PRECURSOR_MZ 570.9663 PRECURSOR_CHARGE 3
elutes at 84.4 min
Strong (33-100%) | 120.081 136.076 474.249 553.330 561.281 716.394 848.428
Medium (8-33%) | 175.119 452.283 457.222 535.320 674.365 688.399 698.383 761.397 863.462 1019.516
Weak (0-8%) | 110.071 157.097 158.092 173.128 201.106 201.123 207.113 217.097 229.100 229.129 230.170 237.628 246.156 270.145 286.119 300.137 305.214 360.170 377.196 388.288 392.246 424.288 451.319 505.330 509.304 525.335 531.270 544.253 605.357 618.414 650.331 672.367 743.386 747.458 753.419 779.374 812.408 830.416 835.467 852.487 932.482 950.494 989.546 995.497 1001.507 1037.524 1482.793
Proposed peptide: (tmtpro)-FTYFSSLSPMAR
Match confidence: 99%
Elemental formula: C73[13C]7H120N16[15N]2O21S | Calculated mass: 1709.8772 Da | Matched intensity: 88% | Source protein: Similar to human chromosome 1 open reading frame 198 (C19h1orf198, D3ZY47) | Protein's organism: Rattus norvegicus | Neutral mass: 1709.877 Da
Interpreted peaks:
175.12,y1+
246.16,y2+
377.20,y3+
474.25,y4+
237.63,y4++
561.28,y5+
674.37,y6+
761.40,y7+
848.43,y8+
995.50,y9+
452.28,b1+
553.33,b2+
716.39,b3+
863.46,b4+
950.49,b5+
1037.52,b6+
158.09,y1-NH3+
229.13,y2-NH3+
360.17,y3-NH3+
457.22,y4-NH3+
544.25,y5-NH3+
743.39,y7-H2O+
830.42,y8-H2O+
535.32,b2-H2O+
698.38,b3-H2O+
932.48,b5-H2O+
1019.52,b6-H2O+
424.29,a1+
525.34,a2+
688.40,a3+
835.47,a4+
173.13,SL-CO internal
201.11,PM-CO internal
201.12,SL internal
229.10,PM internal
300.14,PMA internal
120.08,imm. F
136.08,imm. Y
305.21,tag ion

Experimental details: The biological material was derived from Rattus norvegicus. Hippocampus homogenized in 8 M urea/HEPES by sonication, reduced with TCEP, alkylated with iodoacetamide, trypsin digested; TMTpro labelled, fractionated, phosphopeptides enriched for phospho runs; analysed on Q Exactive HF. Sample conditions: material: hippocampus; time: aged (70 weeks old at start); tmt mix: ethanol gavage and water gavage rats; fraction: 23. Digest: trypsin. The mass spectrometer was Q Exactive HF.